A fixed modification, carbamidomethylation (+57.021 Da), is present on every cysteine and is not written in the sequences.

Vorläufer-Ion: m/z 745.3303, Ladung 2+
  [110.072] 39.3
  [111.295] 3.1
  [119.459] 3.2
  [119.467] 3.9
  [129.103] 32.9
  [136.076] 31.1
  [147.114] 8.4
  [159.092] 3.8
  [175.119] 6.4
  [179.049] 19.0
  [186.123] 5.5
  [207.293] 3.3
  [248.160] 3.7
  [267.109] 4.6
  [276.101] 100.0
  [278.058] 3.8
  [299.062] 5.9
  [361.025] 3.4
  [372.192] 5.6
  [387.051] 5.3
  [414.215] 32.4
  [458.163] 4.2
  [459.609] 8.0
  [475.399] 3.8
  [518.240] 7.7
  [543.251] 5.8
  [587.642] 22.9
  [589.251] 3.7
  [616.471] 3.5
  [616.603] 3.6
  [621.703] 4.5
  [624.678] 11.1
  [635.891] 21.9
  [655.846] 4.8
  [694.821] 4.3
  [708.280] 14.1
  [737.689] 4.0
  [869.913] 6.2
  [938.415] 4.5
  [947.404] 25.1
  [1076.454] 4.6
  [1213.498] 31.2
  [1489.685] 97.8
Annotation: y1 +C 179.049 | y2 +P 276.101 | y5 +GGK 518.240 | y8 +WNE 947.404 | y9 +E 1076.454 | y10 +H 1213.498 | b3 +IYH 414.215 | b4 +E 543.251 | internal-GK 186.123 | internal-HE 267.109 | Imm-H 110.072 | Imm-Y 136.076 | Imm-W 159.092
Ranked matches: {"IYHEWNEGGKPC": "99%"}
Mods: only the fixed ones; Calculated monoisotopic mass: 1488.6456 Da; Explained intensity: 50%; Cleavages seen: 6 of 11; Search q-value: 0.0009

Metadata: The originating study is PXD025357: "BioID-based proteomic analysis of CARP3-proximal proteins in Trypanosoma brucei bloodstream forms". Species of origin: Trypanosoma brucei. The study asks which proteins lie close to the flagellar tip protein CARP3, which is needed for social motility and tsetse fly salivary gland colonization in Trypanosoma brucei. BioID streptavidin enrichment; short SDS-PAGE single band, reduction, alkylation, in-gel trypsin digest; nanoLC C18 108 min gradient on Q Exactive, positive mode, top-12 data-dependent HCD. Peptides were produced with trypsin as the protease. Instrument of acquisition: Q Exactive. Charge deconvolution was applied to those fragments whose charge was readable.